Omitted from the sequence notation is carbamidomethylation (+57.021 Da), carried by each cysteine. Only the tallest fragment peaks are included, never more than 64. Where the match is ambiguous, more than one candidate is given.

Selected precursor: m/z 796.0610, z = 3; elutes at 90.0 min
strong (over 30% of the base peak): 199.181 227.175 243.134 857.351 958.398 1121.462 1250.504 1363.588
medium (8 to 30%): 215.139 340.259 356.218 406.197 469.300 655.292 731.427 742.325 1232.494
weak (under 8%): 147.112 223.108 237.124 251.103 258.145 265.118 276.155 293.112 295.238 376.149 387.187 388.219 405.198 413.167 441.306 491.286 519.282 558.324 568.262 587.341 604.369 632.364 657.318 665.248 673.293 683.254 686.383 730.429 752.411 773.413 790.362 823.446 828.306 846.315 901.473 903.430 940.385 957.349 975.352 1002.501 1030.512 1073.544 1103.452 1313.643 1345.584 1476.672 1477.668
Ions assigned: 147.11 y1; 223.11 a2; 251.10 b2; 388.22 y4; 558.32 y6; 657.32 y15^2; 686.38 y8; 773.41 y9; 901.47 y11; 903.43 b8; 1002.50 b9; 1030.51 y12; 1073.54 b10; 1313.64 y15
Assignment: YSPAYAHLVAPGEEGASGAGLGPSK
Est. probability: 90%
Chemical formula: C106H160N28O35; Calculated mass: 2385.1601 Da; Precursor mass error: +0.5 ppm; Matched intensity: 5%; Protein: Peroxisomal targeting signal 1 receptor (Pex5, Q2M2R8); Position in protein: 433-457
Looks chimeric with: LLLEYTDSSYEEK (2+), giving 227.18 b2; 276.16 y2; 340.26 b3; 405.20 y3; 469.30 b4; 568.26 y4; 632.36 b5; 655.29 y5; 742.33 y6; 857.35 y7; 958.40 y8; 1121.46 y9; 1250.50 y10; 1363.59 y11; 1476.67 y12

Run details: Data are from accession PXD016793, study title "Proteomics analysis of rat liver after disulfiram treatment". This one is from Rattus norvegicus. Experimental condition: strain: Sprague-Dawley; material: liver; treatment: none (standard diet alone); dose: 0 mg/kg body weight; medium: standard diet; time: 12 weeks. The protein sample was treated with trypsin for digestion. Instrument and fragmentation method: Q Exactive, HCD.